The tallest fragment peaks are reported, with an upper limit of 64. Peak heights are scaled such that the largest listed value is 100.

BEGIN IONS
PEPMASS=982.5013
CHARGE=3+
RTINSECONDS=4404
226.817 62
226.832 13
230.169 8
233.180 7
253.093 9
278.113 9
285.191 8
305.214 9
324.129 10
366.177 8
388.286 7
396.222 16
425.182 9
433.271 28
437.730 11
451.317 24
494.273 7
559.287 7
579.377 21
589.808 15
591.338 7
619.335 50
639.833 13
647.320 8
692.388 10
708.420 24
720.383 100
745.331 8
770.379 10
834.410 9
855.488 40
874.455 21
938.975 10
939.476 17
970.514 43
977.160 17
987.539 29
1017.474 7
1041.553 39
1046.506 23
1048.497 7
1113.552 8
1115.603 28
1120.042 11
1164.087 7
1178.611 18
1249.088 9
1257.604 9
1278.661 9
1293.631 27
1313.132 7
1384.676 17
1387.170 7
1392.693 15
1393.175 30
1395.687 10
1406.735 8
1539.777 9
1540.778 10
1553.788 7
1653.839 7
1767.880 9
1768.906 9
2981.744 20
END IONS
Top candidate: (tmtpro)-QGETPGLQYNFIDHADFEQK(tmtpro)
Assignment confidence: 0.99
Runners-up: none in contention
Precursor mass error: -1.1 ppm
Explained intensity: 65%
Bonds covered: 17 of 19
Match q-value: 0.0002
Organism: Bdellovibrio bacteriovorus
Stretches of unproven order: G2-E3, P5-G6
Fragment assignments: 253.093 int. DH, 278.113 int. YN, 305.214 cleaved tag, 324.129 int. DHA, 366.177 int. IDH, 396.222 int. PGLQ, 425.182 int. YNF, 433.271 b1, 451.317 y1, 559.287 int. PGLQY, 579.377 y2, 589.808 y7++, 591.338 a3, 619.335 b3, 647.320 y8++, 692.388 a4, 708.420 y3, 720.383 b4, 834.410 y11++, 855.488 y4, 874.455 b6, 970.514 y5, 987.539 b7, 1041.553 y6, 1113.552 y16++, 1115.603 b8, 1164.087 y17++, 1178.611 y7, 1278.661 b9, 1293.631 y8, 1392.693 b10, 1406.735 y9, 1539.777 b11, 1540.778 b11 isotope, 1553.788 y10, 1767.880 b13

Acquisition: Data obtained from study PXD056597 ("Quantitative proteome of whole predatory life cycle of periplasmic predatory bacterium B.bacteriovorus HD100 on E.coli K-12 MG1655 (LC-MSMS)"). The sample was prepared from Bdellovibrio bacteriovorus HD100. Conditions of this sample: strain: HD100 and K-12 MG1655; material: cell pellet; genotype: wild type; medium: Ca/HEPES buffer. Enzyme used for proteolysis: trypsin. The measurements were made on Orbitrap Fusion Lumos.